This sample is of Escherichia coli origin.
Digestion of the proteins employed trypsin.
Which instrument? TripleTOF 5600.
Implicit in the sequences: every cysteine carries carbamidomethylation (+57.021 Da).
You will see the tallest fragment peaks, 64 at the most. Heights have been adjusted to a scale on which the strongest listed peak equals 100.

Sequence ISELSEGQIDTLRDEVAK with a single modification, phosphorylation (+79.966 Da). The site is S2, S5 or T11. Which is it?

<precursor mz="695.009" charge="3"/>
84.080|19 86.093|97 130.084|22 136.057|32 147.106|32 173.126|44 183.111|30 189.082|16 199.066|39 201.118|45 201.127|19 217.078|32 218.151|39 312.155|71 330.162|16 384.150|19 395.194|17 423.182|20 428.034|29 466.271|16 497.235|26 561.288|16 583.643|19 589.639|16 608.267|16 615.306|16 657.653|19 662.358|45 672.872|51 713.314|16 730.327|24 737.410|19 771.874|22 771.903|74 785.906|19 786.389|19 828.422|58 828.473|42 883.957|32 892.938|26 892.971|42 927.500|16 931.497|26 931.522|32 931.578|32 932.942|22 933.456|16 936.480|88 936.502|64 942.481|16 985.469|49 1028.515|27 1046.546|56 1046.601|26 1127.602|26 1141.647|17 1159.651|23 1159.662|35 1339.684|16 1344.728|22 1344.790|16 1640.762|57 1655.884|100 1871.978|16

The site that agrees with b3 at 330.162 and y14 at 1640.762 is S5 and not S2. There is a fit between y12^2 at 672.872, y8 at 931.522 and y9 at 1046.546 and S5, and none between y12^2 at 672.872, y8 at 931.522 and y9 at 1046.546 and T11. The modification is placed on S5, which gives ISELS(+79.97)EGQIDTLRDEVAK.

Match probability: 99%
Peak identities: y2 218.151, y5 561.288, y8 931.522, y8^2 466.271, y9 1046.546, y10 1159.651, y12 1344.728, y12^2 672.872, y14 1640.762, y17^2 985.469, b2 201.127, b3 330.162, b16^2 933.456, y1-17 130.084, y10-18 1141.647, y14-98^2 771.903, y15-98 1655.884, y15-98^2 828.422, y16-98^2 892.971, y16-18^2 932.942, y17-98 1871.978, y17-98^2 936.480, b2-18 183.111, b3-18 312.155, a2 173.126, p-98^3 662.358